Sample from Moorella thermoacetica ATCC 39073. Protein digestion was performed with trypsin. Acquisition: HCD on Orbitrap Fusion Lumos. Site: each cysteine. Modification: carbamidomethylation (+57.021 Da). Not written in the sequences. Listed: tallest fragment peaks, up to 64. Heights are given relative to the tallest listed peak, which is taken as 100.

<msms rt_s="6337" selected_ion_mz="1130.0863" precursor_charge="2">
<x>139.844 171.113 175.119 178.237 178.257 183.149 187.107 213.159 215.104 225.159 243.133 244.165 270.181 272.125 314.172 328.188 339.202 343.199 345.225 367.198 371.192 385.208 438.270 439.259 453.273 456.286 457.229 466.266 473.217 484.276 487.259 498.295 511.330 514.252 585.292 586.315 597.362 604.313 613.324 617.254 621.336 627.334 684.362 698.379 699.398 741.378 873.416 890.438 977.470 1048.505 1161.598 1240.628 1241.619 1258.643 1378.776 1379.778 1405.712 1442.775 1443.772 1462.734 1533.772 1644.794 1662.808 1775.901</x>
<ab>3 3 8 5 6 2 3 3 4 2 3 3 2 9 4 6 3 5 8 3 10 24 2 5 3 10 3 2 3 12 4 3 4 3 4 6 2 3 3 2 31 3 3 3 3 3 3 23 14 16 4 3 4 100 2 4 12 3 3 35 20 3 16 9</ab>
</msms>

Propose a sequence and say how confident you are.
LGVDVIEAGFPIASPGDFEAVR
Est. probability: 0.99

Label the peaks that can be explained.
171.11 (b2) | 175.12 (y1) | 187.11 (internal VD-CO) | 213.16 (internal VI) | 215.10 (internal VD) | 243.13 (internal IE) | 270.18 (b3) | 272.13 (internal GVD) | 314.17 (internal VDV) | 328.19 (internal DVI) | 345.23 (y3) | 367.20 (b4-H2O) | 371.19 (internal GVDV) | 385.21 (b4) | 457.23 (internal DVIE) | 466.27 (b5-H2O) | 484.28 (b5) | 597.36 (b6) | 604.31 (y5-NH3) | 617.25 (internal PGDFEA) | 621.34 (y5) | 873.42 (y8-NH3) | 890.44 (y8) | 977.47 (y9) | 1048.51 (y10) | 1161.60 (y11) | 1240.63 (y12-H2O) | 1241.62 (y12-NH3) | 1258.64 (y12) | 1405.71 (y13) | 1462.73 (y14) | 1533.77 (y15) | 1644.79 (y16-H2O) | 1662.81 (y16) | 1775.90 (y17)

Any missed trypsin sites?
It has none.

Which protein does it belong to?
2-isopropylmalate synthase (leuA, Q2RG97), residues 41 to 62; the same sequence is also encoded elsewhere (other genes: 1).